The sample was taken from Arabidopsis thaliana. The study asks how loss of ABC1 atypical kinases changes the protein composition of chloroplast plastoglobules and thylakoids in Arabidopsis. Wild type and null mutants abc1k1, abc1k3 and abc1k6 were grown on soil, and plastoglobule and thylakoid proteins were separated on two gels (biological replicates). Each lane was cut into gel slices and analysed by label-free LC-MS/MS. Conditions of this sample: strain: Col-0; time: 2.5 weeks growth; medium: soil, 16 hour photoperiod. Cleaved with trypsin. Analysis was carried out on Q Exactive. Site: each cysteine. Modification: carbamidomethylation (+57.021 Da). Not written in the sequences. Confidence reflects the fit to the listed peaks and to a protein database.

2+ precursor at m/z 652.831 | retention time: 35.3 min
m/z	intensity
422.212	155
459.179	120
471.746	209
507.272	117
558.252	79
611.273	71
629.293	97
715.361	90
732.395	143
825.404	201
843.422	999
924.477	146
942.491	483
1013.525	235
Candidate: LTGITGGDQVAAAM
Confidence: more likely than not, 80%
Also possible: none
Neutral mass: 1303.647 Da
Peaks accounted for:
422.212	155	?
459.179	120	?
471.746	209	?
507.272	117	?
558.252	79	?
611.273	71	?
629.293	97	?
715.361	90	b8
732.395	143	?
825.404	201	b9-H2O
843.422	999	b9
924.477	146	b10-H2O
942.491	483	b10
1013.525	235	b11